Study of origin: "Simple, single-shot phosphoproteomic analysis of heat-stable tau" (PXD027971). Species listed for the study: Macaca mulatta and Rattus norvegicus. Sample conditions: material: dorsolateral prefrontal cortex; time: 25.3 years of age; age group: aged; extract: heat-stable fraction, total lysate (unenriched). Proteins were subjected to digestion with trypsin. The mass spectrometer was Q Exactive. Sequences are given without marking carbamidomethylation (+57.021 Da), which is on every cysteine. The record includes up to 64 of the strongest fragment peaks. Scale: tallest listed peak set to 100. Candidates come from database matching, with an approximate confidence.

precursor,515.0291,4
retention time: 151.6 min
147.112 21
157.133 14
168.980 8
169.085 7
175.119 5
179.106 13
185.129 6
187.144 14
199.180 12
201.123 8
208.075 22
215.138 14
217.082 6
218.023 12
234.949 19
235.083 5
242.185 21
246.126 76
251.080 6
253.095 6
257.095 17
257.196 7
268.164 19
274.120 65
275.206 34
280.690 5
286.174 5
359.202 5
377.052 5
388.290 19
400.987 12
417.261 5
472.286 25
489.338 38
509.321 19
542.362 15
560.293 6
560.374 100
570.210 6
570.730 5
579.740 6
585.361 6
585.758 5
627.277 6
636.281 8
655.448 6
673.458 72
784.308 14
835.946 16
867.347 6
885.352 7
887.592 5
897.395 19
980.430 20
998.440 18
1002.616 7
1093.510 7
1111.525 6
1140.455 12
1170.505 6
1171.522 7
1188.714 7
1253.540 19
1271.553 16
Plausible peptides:
* ICIESEHSVDTLLATLKK, probability 99%
Calculated monoisotopic mass: 2056.0874 Da; Error: -0.1 ppm; Residues the ladder does not order: I1-C2, E4-H7, S8-V9
Peak assignments:
147.112 21 "y1"
157.133 14 "internal LA-CO"
168.980 8 "none"
169.085 7 "none"
175.119 5 "none"
179.106 13 "none"
185.129 6 "internal LA"
187.144 14 "internal TL-CO"
199.180 12 "none"
201.123 8 "none"
208.075 22 "none"
215.138 14 "internal TL"
217.082 6 "internal ES"
218.023 12 "none"
234.949 19 "none"
235.083 5 "none"
242.185 21 "internal LK"
246.126 76 "a2"
251.080 6 "none"
253.095 6 "none"
257.095 17 "none"
257.196 7 "y2-H2O"
268.164 19 "internal LAT-H2O"
274.120 65 "b2"
275.206 34 "y2"
280.690 5 "y5++"
286.174 5 "internal LAT"
359.202 5 "none"
377.052 5 "none"
388.290 19 "y3"
400.987 12 "none"
417.261 5 "none"
472.286 25 "none"
489.338 38 "y4"
509.321 19 "none"
542.362 15 "y5-H2O"
560.293 6 "none"
560.374 100 "y5"
570.210 6 "none"
570.730 5 "none"
579.740 6 "none"
585.361 6 "none"
585.758 5 "b10++"
627.277 6 "b11-H2O++"
636.281 8 "b11++"
655.448 6 "y6-H2O"
673.458 72 "y6"
784.308 14 "none"
835.946 16 "y15++"
867.347 6 "none"
885.352 7 "none"
887.592 5 "y8"
897.395 19 "none"
980.430 20 "none"
998.440 18 "none"
1002.616 7 "y9"
1093.510 7 "none"
1111.525 6 "none"
1140.455 12 "none"
1170.505 6 "b10"
1171.522 7 "none"
1188.714 7 "y11"
1253.540 19 "b11-H2O"
1271.553 16 "b11"